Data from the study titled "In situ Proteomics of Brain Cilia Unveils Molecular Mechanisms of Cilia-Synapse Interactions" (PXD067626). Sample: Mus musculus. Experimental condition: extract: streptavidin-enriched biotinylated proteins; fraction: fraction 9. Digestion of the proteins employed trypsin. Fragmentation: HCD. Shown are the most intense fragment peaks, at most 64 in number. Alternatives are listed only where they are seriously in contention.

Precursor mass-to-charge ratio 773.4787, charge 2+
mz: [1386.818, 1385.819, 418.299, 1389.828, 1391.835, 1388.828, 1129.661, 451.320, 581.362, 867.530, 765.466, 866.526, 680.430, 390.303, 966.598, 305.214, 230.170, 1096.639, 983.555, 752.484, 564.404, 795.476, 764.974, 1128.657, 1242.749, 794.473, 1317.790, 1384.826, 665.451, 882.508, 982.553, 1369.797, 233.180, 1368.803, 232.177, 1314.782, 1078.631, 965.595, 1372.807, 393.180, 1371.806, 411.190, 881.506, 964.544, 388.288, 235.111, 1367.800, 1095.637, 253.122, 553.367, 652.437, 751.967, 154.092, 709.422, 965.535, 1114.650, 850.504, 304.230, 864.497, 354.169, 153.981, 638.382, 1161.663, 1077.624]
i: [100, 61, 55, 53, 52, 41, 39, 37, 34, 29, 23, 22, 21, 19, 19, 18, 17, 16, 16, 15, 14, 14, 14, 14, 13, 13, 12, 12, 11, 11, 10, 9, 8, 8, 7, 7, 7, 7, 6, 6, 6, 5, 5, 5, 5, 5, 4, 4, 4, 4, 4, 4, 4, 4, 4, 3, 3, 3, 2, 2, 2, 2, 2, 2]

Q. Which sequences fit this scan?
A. [+304.2071]-LYVNSTLK[+304.2071] (high, 99%)

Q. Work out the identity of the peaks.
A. 305.21: cleaved tag | 390.30: a1 | 418.30: b1 | 451.32: y1 | 553.37: a2 | 564.40: y2 | 581.36: b2 | 652.44: a3 | 665.45: y3 | 680.43: b3 | 752.48: y4 | 794.47: b4 | 866.53: y5 | 881.51: b5 | 964.54: b6-H2O | 965.54: b6-NH3 | 965.60: y6 | 982.55: b6 | 1077.62: b7-H2O | 1095.64: b7 | 1128.66: y7